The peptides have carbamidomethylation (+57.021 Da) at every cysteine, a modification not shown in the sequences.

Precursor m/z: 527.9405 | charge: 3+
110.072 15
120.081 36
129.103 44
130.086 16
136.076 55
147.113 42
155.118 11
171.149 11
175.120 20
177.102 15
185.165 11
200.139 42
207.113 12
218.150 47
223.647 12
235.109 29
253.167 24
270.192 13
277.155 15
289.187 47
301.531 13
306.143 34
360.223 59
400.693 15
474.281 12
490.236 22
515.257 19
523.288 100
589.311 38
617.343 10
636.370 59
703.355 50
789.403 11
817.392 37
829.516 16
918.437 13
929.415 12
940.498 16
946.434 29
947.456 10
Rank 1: LRGFDNNELYAAAK (high)
Theoretical neutral mass: 1580.7947 Da
Annotated peaks: {"imm(F)": 120.08, "y1-H2O": 129.10, "y1-NH3": 130.09, "imm(Y)": 136.08, "y1": 147.11, "y2-H2O": 200.14, "int YA-CO": 207.11, "y2": 218.15, "int YA": 235.11, "b2-NH3": 253.17, "b2": 270.19, "int LY": 277.16, "y3": 289.19, "int YAA": 306.14, "y4": 360.22, "b4": 474.28, "y5": 523.29, "b5": 589.31, "y6": 636.37, "b6": 703.36, "a7": 789.40, "b7": 817.39, "a8": 918.44, "b8-NH3": 929.42, "b8": 946.43}

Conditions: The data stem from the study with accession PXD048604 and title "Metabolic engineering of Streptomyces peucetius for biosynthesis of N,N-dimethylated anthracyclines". The sample material stems from Streptomyces peucetius subsp. caesius. Protease for the digest: trypsin. Fragmentation was carried out by HCD, with Q Exactive HF as the instrument.